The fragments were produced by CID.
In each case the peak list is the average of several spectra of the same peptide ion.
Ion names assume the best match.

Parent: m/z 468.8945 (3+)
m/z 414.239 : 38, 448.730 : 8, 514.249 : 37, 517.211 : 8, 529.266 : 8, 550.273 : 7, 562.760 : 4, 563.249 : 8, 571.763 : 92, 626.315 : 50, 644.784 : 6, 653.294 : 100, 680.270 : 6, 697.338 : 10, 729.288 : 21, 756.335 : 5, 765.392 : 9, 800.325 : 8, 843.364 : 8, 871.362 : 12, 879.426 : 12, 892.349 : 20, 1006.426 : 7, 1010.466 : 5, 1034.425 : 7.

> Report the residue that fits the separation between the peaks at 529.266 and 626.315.
The distance between the peaks is 97.049, which fits the residue mass of proline (P), 97.053.

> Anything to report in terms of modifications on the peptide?
No, there is none to report.

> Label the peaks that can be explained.
414.239 y4, 529.266 y5, 626.315 y6, 448.730 y8^2, 514.249 y9^2, 571.763 y10^2, 653.294 y11^2, 765.392 y7-NH3, 879.426 y8-NH3, 1010.466 y9-NH3, 562.760 y10-H2O^2, 563.249 y10-NH3^2, 644.784 y11-NH3^2, 517.211 internal-DMNR

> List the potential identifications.
1. VYDMNRPDAAPR (confident)

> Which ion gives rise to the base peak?
The peak at m/z 653.294 is the ion y11^2, which here means the last 11 residues (YDMNRPDAAPR), charge 2+.

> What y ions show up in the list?
y4, y5, y6, y8, y9, y10 and y11.

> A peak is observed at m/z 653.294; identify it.
The ion observed at m/z 653.294 is y11^2. It represents the last 11 residues (YDMNRPDAAPR), charge 2+.